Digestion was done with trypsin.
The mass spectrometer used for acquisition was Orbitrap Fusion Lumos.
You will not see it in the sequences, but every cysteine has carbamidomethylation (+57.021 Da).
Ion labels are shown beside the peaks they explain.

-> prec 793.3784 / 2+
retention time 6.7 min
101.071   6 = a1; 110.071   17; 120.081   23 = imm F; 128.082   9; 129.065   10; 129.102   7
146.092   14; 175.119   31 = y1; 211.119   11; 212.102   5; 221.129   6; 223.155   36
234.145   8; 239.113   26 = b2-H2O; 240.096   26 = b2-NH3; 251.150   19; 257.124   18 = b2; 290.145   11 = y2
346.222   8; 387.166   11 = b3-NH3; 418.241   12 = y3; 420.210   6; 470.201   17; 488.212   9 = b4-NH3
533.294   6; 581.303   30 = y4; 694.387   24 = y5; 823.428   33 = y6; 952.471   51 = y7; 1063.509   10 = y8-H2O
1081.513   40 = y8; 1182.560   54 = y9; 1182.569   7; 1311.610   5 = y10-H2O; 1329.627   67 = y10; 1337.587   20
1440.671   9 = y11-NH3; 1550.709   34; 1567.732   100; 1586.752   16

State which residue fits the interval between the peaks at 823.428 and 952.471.
Difference 129.043, in line with glutamate (E) (residue mass 129.043).

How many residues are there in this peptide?
It has 12 residues.

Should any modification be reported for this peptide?
No, none.

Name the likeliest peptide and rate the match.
{"QQFTEEEIYKDR": "confident"}

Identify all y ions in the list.
y1, y2, y3, y4, y5, y6, y7, y8, y9 and y10.

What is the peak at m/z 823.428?
The signal at m/z 823.428 is annotated y6: the last 6 residues (EIYKDR), charge 1+.

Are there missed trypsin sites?
Uncut after K10; total 1.